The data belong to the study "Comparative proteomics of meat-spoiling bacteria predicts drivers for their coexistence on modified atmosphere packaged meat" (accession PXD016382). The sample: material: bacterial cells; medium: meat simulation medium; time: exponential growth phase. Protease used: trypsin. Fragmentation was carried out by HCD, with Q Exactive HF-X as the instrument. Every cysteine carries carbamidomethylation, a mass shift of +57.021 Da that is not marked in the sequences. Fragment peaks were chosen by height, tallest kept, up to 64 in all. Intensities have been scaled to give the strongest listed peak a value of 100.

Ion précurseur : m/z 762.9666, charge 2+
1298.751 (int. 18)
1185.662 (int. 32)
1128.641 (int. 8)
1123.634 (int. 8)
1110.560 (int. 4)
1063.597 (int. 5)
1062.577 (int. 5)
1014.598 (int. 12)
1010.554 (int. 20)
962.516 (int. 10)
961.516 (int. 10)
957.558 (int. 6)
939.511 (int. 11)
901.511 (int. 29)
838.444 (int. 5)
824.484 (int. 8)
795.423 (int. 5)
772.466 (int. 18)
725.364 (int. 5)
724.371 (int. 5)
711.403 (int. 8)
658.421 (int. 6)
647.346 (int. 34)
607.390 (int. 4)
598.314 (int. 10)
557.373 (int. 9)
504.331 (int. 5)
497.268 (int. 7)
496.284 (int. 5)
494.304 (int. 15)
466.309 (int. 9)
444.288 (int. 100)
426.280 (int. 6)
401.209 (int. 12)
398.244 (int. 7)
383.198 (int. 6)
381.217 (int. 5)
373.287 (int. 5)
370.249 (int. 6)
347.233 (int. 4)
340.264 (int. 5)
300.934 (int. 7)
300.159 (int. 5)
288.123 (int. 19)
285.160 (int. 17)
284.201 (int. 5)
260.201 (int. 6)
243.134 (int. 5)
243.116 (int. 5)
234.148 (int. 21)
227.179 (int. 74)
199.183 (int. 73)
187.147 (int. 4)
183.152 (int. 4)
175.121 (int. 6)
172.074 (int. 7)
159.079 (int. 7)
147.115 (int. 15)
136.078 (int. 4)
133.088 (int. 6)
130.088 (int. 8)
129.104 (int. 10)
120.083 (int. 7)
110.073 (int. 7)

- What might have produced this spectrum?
  - LLLGNLENTLPLSK, probability 99%

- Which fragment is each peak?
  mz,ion
444.288,y4
227.179,b2
199.183,a2
1185.662,y11
901.511,y8
234.148,y2
1298.751,y12
772.466,y7
285.160,int. LGN
494.304,b5-NH3
147.115,y1
1014.598,y9
129.104,y1-H2O
557.373,y5
130.088,y1-NH3
1128.641,y10
398.244,int. LLGN
172.074,int. GN
658.421,y6
426.280,y4-H2O
340.264,b3
284.201,int. LLG
347.233,y3
607.390,b6-NH3

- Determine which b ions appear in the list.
  b2 and b3.

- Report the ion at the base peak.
  For m/z 444.288, the assignment is y4: the last 4 residues (PLSK), charge 1+.